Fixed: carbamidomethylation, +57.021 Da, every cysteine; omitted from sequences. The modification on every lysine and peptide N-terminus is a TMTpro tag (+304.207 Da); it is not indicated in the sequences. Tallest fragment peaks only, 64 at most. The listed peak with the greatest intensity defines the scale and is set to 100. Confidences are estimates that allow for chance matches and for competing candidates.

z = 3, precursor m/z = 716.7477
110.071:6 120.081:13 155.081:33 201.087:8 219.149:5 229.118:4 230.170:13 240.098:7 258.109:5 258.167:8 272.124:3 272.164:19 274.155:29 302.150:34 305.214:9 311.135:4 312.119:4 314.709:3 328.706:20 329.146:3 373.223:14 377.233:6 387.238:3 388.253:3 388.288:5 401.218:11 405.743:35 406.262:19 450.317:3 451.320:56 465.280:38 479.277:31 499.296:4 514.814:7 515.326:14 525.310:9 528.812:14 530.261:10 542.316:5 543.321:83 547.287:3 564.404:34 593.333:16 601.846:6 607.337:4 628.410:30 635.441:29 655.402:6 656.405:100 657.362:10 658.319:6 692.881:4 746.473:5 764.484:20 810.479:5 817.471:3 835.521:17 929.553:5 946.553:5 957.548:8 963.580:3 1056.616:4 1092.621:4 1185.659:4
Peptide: THLPGFVEQAEALK
Confidence: 0.99
Modified residues: only the fixed ones
Elemental formula: C86[13C]14H160N20[15N]4O27
Mass error: -1.1 ppm
Matched intensity: 82%
Bonds covered: 13 of 13
Protein match: Peroxiredoxin-5, mitochondrial (PRDX5, P30044)
Position in protein: 103-116
Observed mass: 2147.221 Da
Identified fragments: 451.320 -> y1 +K; 564.404 -> y2 +L; 635.441 -> y3 +A; 764.484 -> y4 +E; 835.521 -> y5 +A; 963.580 -> y6 +Q; 1092.621 -> y7 +E; 406.262 -> b1 +T; 543.321 -> b2 +H; 272.164 -> b2^2; 656.405 -> b3 +L; 328.706 -> b3^2; 377.233 -> b4^2 +P; 810.479 -> b5 +G; 405.743 -> b5^2; 957.548 -> b6 +F; 479.277 -> b6^2; 1056.616 -> b7 +V; 528.812 -> b7^2; 1185.659 -> b8 +E; 593.333 -> b8^2; 657.362 -> b9^2 +Q; 692.881 -> b10^2 +A; 746.473 -> y4-H2O; 946.553 -> y6-NH3; 525.310 -> b2-H2O; 515.326 -> a2; 628.410 -> a3; 929.553 -> a6; 155.081 -> int. PG; 201.087 -> int. AE; 229.118 -> int. VE; 240.098 -> int. EQ-H2O; 258.109 -> int. EQ; 272.124 -> int. AEA; 302.150 -> int. PGF; 311.135 -> int. EQA-H2O; 329.146 -> int. EQA; 401.218 -> int. PGFV; 530.261 -> int. PGFVE; 658.319 -> int. PGFVEQ; 110.071 -> imm. H; 120.081 -> imm. F; 305.214 -> cleaved tag

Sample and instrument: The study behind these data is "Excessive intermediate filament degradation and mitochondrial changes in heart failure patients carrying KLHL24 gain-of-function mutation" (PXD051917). Organism of origin: Homo sapiens. Digest: trypsin. The spectra come from Orbitrap Exploris 480, and fragmentation was by HCD.